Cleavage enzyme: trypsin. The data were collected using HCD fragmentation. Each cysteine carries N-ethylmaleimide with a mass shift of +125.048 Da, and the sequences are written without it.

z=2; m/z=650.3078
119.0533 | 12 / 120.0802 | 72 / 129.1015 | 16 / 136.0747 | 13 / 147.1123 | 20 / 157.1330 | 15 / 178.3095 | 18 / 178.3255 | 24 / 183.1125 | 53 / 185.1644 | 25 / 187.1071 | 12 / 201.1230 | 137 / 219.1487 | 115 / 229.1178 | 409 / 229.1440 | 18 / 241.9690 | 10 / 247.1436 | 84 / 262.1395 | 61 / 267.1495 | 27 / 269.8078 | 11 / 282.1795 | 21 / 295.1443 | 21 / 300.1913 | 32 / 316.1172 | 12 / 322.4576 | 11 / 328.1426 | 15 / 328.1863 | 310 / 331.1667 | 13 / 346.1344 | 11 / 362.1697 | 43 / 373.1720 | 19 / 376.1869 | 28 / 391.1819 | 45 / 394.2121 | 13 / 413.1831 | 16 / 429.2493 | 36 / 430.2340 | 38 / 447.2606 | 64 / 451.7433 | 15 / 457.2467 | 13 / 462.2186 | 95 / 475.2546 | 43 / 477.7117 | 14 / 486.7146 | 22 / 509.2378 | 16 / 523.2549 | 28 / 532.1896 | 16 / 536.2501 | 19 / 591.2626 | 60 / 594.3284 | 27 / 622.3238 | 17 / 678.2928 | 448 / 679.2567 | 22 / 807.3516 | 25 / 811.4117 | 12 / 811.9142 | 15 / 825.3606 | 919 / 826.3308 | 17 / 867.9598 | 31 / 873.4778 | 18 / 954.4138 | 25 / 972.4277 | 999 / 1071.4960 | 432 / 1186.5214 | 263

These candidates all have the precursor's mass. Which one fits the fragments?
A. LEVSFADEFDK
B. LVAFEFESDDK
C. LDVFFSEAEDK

Option C. b and y ions matched: 3 for A, 3 for B and 17 for C.

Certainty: 99%
Annotated peaks: 120.08 = imm(F), 129.10 = y1-H2O, 147.11 = y1, 201.12 = a2, 219.15 = internal-VF-CO, 229.12 = b2, 247.14 = internal-VF, 262.14 = y2, 267.15 = internal-FF-CO, 295.14 = internal-FF, 300.19 = a3, 328.19 = b3, 362.17 = internal-DVF, 373.17 = y3-H2O, 391.18 = y3, 394.21 = internal-VFF, 413.18 = y7(2+), 447.26 = a4, 457.25 = b4-H2O, 462.22 = y4, 475.25 = b4, 477.71 = y8-H2O(2+), 486.71 = y8(2+), 509.24 = internal-DVFF, 536.25 = y9(2+), 591.26 = y5, 594.33 = a5, 622.32 = b5, 678.29 = y6, 807.35 = y7-H2O, 825.36 = y7, 954.41 = y8-H2O, 972.43 = y8, 1071.50 = y9, 1186.52 = y10